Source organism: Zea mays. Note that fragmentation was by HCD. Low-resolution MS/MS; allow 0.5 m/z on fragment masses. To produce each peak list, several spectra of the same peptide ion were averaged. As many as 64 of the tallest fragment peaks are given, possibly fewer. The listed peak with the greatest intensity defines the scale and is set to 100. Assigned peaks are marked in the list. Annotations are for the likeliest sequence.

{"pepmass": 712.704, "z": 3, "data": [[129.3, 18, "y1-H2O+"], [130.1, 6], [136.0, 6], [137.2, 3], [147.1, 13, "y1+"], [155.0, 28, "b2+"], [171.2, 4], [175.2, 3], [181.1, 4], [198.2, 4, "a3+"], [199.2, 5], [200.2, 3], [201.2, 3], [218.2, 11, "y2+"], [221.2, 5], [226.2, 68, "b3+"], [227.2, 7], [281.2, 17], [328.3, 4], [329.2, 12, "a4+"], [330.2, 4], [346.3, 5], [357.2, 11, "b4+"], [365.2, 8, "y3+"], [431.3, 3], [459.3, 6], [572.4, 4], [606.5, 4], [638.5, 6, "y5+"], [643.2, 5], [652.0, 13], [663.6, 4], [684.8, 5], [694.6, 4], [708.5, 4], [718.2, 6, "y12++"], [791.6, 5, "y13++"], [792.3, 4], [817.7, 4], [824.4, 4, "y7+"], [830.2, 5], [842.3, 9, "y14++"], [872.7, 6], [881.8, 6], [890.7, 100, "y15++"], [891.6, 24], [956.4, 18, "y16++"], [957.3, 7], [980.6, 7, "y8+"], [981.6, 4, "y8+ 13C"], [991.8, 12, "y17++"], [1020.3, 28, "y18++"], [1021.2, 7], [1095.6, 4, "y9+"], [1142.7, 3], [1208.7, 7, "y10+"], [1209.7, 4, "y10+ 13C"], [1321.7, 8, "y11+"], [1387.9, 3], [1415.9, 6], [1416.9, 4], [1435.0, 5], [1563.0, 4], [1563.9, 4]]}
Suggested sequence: PGAMPTFLLIDRGEC[Carbamidomethyl]LFAK (secure, 99%)
Modifications: carbamidomethylation on C15
Monoisotopic mass: 2135.0908 Da
Bonds covered: 16 of 18
Order not fixed by the main ion series: G13-E14, C15-L16